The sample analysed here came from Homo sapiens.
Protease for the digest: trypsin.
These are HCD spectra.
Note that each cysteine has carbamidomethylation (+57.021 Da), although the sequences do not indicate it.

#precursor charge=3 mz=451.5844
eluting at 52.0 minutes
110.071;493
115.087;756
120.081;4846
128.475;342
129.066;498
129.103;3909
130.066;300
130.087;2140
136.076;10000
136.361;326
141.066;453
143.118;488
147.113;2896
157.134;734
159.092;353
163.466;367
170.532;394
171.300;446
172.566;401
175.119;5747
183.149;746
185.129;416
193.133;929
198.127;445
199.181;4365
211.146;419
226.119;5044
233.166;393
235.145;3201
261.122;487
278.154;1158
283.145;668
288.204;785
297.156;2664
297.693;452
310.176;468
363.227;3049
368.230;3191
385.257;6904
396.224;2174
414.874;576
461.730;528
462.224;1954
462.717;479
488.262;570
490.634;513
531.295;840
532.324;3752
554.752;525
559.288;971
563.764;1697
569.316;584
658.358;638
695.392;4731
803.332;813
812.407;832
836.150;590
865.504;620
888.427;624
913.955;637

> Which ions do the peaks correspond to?
175.119 is y1; 288.204 is y2; 385.257 is y3; 193.133 is y3++; 532.324 is y4; 695.392 is y5; 865.504 is y7; 559.288 is b5; 658.358 is b6; 368.230 is y3-NH3; 235.145 is a2; 531.295 is a5; 183.149 is int. PI-CO; 211.146 is int. PI; 226.119 is int. PQ; 261.122 is int. YP; 297.156 is int. PQA; 396.224 is int. PQAV; 120.081 is Imm-F; 136.076 is Imm-Y

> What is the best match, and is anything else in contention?
- VYPQAVYFPIR: 99%

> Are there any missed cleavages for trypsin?
No, none.

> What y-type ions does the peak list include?
y1, y2, y3, y4, y5 and y7.